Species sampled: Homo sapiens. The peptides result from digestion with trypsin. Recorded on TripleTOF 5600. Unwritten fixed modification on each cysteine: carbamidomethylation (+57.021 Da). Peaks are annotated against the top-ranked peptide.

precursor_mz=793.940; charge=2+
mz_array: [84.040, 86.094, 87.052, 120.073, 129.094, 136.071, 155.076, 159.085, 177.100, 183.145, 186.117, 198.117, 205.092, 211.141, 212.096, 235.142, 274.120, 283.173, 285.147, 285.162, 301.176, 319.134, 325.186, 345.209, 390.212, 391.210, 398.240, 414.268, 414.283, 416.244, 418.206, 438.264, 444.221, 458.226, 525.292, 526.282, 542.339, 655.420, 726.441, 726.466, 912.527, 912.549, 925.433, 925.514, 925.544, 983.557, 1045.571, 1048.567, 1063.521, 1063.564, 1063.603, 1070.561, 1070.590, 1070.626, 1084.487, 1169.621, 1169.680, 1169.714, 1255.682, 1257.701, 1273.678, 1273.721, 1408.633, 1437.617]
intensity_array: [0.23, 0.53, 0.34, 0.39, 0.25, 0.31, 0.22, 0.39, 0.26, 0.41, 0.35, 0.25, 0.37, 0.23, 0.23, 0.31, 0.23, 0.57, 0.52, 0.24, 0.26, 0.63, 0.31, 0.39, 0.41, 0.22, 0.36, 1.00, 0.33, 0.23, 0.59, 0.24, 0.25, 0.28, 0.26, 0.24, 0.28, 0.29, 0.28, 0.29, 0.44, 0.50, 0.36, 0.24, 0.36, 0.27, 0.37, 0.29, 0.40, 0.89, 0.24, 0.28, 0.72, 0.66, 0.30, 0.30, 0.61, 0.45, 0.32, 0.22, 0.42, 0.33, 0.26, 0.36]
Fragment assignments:
* 86.094 = imm L/I
* 177.100 = a2
* 205.092 = b2
* 283.173 = y3-H2O
* 319.134 = b3
* 390.212 = a4
* 414.268 = y4
* 418.206 = b4
* 444.221 = internal-VSAW
* 525.292 = y5-NH3
* 542.339 = y5
* 655.420 = y6
* 726.441 = y7
* 912.527 = y8
* 983.557 = y9
* 1070.590 = y10
* 1169.680 = y11
Suggested sequence: GFNVVSAWALQLGPK 0.99
Mods: none
Formula: C75H115N19O19
Calculated monoisotopic mass: 1585.8617 Da
Cleavages seen: 10 of 14
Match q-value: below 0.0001
Protein's organism: Homo sapiens
Residues whose order the peaks leave open: G1-F2, L12-K15